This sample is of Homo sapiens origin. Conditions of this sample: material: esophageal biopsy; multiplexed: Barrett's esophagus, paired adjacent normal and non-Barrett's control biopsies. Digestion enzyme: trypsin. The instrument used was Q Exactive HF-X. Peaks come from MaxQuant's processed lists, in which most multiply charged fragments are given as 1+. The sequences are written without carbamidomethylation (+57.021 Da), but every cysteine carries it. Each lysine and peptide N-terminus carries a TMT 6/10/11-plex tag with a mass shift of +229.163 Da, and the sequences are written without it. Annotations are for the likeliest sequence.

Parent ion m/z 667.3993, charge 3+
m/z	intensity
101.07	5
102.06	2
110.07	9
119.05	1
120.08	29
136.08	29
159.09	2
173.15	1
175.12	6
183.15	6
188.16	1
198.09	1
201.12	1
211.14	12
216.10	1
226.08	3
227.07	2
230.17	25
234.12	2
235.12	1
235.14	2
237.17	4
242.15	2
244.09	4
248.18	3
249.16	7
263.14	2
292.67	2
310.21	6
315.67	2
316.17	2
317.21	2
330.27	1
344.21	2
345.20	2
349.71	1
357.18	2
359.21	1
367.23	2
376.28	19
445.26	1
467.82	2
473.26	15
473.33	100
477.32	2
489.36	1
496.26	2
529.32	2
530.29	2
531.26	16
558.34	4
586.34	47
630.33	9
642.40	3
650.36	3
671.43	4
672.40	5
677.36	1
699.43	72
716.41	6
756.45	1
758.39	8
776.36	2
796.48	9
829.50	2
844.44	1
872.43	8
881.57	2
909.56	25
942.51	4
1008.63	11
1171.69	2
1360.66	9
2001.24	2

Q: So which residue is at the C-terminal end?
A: That is lysine (K).

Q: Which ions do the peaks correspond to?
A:
376.28 y1
473.33 y2
237.17 y2++
716.41 y4
829.50 y5
344.21 b1
473.26 b2
586.34 b3
699.43 b4
796.48 b5
909.56 b6
1008.63 b7
1171.69 b8
349.71 y4-H2O++
445.26 a2
558.34 a3
671.43 a4
881.57 a6
183.15 int(IP-CO)
211.14 int(IP)
216.10 int(QD-CO)
235.14 int(VY-CO)
242.15 int(IQ)
244.09 int(QD)
263.14 int(VY)
310.21 int(PLV)
357.18 int(IQD)
101.07 imm. Q
102.06 imm. E
136.08 imm. Y
230.17 cleaved tag

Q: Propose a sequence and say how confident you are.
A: NELIPLVYIQDPK [99%]